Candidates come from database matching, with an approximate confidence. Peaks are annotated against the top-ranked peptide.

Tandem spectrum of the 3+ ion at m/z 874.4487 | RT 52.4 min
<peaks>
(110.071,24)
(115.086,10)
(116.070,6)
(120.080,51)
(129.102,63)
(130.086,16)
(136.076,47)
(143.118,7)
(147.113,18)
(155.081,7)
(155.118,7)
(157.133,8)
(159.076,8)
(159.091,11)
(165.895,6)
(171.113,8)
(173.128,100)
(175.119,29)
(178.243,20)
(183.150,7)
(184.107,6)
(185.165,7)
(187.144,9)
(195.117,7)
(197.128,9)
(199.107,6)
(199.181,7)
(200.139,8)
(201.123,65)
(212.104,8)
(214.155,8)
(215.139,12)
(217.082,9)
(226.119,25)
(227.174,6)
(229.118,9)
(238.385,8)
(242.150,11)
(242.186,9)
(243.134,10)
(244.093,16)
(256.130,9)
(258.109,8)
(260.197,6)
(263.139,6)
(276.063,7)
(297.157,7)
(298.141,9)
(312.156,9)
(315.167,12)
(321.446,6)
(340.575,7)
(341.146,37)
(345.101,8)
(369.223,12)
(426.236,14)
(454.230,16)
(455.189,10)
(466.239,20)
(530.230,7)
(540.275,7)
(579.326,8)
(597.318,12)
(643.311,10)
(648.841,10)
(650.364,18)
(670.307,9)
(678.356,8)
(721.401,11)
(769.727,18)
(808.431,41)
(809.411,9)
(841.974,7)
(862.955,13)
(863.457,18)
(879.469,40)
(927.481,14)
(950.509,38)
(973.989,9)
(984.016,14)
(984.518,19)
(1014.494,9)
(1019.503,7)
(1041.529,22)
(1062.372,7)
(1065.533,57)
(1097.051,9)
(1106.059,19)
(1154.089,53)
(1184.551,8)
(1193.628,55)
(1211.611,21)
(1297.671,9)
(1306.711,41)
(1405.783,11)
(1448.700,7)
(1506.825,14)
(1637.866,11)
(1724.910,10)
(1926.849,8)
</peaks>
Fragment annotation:
175.119,y1 +R
466.239,y4 +YGA
579.326,y5 +L
650.364,y6 +A
721.401,y7 +A
808.431,y8 +S
879.469,y9 +A
950.509,y10 +A
1065.533,y11 +D
1193.628,y12 +K
597.318,y12^2+
1306.711,y13 +L
1405.783,y14 +V
1506.825,y15 +T
1637.866,y16 +M
1724.910,y17 +S
862.955,y17^2+
927.481,y18^2+ +E
984.016,y19^2+ +I
1041.529,y20^2+ +D
1154.089,y22^2+ +PQ
769.727,y22^3+
201.123,b2 +SI
315.167,b3 +N
540.275,b5 +PQ
1097.051,y21-17^2+
297.157,b3-18
298.141,b3-17
173.128,a2
159.076,internal AS
184.107,internal NP-28
212.104,internal NP
215.139,internal IE-28
217.082,internal ES
226.119,internal PQ
229.118,internal DI
242.186,internal LK
243.134,internal IE
244.093,internal QD
258.109,internal DAA
341.146,internal PQD
454.230,internal PQDI
455.189,internal NPQD
670.307,internal PQDIES
136.076,imm Y
863.457,y17^2+ M+1
984.518,y19^2+ M+1
Shortlist: {"SINPQDIESMTVLKDAASAALYGAR": "confident, 99%"}
Modifications: none; Chemical formula: C112H185N31O39S; Precursor mass error: +2.9 ppm; Bond coverage: 20 of 24; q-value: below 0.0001; Measured neutral mass: 2620.324 Da; Order taken from the database: S1-I2, P4-Q5, Y22-A24

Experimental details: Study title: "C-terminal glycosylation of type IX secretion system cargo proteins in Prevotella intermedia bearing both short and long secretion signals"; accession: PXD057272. The sample was obtained from Prevotella intermedia ATCC 25611 = DSM 20706. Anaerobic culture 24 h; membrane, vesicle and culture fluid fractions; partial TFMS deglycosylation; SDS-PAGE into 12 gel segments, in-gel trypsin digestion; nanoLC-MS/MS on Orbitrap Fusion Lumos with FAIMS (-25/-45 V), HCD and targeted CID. Sample details: strain: ATCC 25611; medium: brain-heart infusion and tryptic soy broth with hemin, vitamin K and cysteine; time: 24 h growth. Proteolytic enzyme: trypsin. The spectra were recorded on Orbitrap Fusion Lumos.